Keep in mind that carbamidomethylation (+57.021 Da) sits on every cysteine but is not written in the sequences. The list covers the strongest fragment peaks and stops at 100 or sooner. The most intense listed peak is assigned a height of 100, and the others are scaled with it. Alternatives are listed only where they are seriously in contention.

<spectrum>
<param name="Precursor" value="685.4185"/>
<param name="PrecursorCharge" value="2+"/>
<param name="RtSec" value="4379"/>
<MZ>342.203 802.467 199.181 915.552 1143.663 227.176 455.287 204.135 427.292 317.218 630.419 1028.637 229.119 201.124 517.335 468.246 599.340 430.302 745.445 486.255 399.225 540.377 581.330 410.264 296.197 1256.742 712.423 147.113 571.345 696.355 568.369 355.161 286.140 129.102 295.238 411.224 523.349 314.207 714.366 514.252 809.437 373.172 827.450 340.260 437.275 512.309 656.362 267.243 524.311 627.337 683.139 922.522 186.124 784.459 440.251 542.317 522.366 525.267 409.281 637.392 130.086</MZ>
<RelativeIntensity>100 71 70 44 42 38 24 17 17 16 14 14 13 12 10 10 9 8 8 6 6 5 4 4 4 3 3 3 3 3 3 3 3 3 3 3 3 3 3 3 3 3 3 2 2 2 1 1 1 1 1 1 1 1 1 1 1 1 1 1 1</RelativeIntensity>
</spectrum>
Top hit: LLDLLGDLSLLGK
Est. probability: 99%
Not ruled out: n/a
Molecular formula: C63H112N14O19 | Calculated mass: 1368.8228 Da | Bond coverage: 12 of 12 | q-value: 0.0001 | Source protein: UDP-3-O-acyl-N-acetylglucosamine deacetylase (lpxC, P72988) | Position in protein: 236-248 | Species: Synechocystis sp. | Neutral mass: 1368.822 Da
Annotated peaks:
y1-H2O: 129.102
y1-NH3: 130.086
y1: 147.113
y2-H2O: 186.124
a2: 199.181
int LS: 201.124
y2: 204.135
b2: 227.176
int LD: 229.119
int LGD: 286.140
a3: 314.207
y3: 317.218
b3: 342.203
int GDLS: 373.172
int DLLG: 399.225
a4: 427.292
y4: 430.302
b4-H2O: 437.275
b4: 455.287
y5: 517.335
a5: 540.377
b5: 568.369
y6: 630.419
y7: 745.445
y8-H2O: 784.459
y8: 802.467
y9: 915.552
b9-H2O: 922.522
y10: 1028.637
y11: 1143.663
y12: 1256.742

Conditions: The biological material was derived from Synechocystis sp. PCC 6803 substr. GT-I. Recorded for this sample: strain: PCC 6803 substrain GT-I; material: cells; medium: BG-11; setting: turbidostat photobioreactor, artificial day-night light regime, 7% CO2. Digest: trypsin. Spectra were acquired by HCD fragmentation; the instrument was Q Exactive HF.